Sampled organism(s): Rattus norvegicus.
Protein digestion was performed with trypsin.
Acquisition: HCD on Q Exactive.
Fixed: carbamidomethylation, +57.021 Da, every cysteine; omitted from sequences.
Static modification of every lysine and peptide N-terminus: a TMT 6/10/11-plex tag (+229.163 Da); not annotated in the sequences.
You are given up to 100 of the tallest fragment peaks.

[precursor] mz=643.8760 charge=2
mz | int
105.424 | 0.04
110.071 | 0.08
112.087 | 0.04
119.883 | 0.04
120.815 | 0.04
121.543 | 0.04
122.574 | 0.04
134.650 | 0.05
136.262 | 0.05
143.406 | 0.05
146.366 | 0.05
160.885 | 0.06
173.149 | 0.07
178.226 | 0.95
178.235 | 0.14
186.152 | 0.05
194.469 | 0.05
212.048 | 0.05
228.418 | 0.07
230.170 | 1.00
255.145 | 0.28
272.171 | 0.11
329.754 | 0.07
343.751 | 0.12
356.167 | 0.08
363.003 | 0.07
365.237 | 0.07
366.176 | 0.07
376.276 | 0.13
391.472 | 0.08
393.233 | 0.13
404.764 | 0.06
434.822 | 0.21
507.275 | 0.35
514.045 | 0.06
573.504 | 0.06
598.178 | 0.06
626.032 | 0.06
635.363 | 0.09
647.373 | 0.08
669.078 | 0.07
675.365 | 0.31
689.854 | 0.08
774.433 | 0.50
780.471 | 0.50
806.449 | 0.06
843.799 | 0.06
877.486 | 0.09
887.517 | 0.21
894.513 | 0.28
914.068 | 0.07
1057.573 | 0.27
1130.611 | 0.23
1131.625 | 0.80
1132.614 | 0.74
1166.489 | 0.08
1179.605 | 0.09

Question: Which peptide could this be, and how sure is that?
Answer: YNPAVIQPR (99%)

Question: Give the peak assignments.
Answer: {"112.09": "imm(R-NH3)", "230.17": "whole tag", "255.15": "y2-NH3", "272.17": "y2", "365.24": "a1", "393.23": "b1", "507.28": "b2", "635.36": "parent-NH3²⁺", "647.37": "a4", "675.37": "b4", "774.43": "b5", "780.47": "y7", "877.49": "y8-NH3", "887.52": "b6", "894.51": "y8"}

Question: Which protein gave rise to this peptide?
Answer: Copper-transporting ATPase 1 (Atp7a, P70705), residues 524 to 532; it is shared, with other genes numbering 1.

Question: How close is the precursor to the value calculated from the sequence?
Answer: Taking 643.8746 as the calculated m/z, the error equals +2.2 ppm.

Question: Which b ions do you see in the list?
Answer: b1, b2, b4, b5 and b6.

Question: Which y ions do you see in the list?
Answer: y2, y7 and y8.